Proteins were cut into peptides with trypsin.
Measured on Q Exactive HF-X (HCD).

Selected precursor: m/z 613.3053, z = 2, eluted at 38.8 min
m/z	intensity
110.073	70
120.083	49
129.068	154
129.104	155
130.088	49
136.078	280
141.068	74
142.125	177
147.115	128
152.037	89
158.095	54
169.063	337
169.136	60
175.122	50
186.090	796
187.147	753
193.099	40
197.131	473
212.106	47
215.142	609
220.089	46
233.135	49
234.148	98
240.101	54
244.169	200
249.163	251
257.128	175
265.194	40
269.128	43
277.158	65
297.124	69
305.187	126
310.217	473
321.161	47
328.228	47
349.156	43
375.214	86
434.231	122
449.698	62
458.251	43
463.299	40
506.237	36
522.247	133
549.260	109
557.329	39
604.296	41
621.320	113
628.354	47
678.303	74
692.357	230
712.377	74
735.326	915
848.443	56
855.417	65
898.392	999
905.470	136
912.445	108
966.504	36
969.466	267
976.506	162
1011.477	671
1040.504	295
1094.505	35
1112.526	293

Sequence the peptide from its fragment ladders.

The precursor m/z of 613.3053 at charge 2+ translates to a neutral mass of 1224.596 Da.

y-ion ladder, read starting at the C-terminus, from H2O plus a proton (19.018):
y1 147.115: +128.097 = K
y2 234.148: +87.033 = S
y3 305.187: +71.039 = A
y4 434.231: +129.044 = E
y5 549.260: +115.029 = D
y6 678.303: +129.043 = E
y7 735.326: +57.023 = G
y8 898.392: +163.066 = Y
y9 1011.477: +113.085 = L/I
y10 1112.526: +101.049 = T
Subtract the last y ion from the whole peptide (MH+): 113.08 = L/I

Here is the b series, read from the N-terminus and starting from a proton (1.007):
b2 215.142: +214.135 = possibly L/I + T
b3 328.228: +113.086 = L/I

The match is the peptide ITLYGEDEASK. Its calculated mass is 1224.587 Da. Note that the steps do not separate L from I.

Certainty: 90%
Assignments: y1 147.115 | y2 234.148 | y3 305.187 | y4 434.231 | y5 549.260 | y6 678.303 | y7 735.326 | y8 898.392 | y8(2+) 449.698 | y9 1011.477 | y10 1112.526 | b2 215.142 | b3 328.228 | y1-H2O 129.104 | y1-NH3 130.088 | b2-H2O 197.131 | b3-H2O 310.217 | a2 187.147 | int LY-CO 249.163 | int LY 277.158 | imm. Y 136.078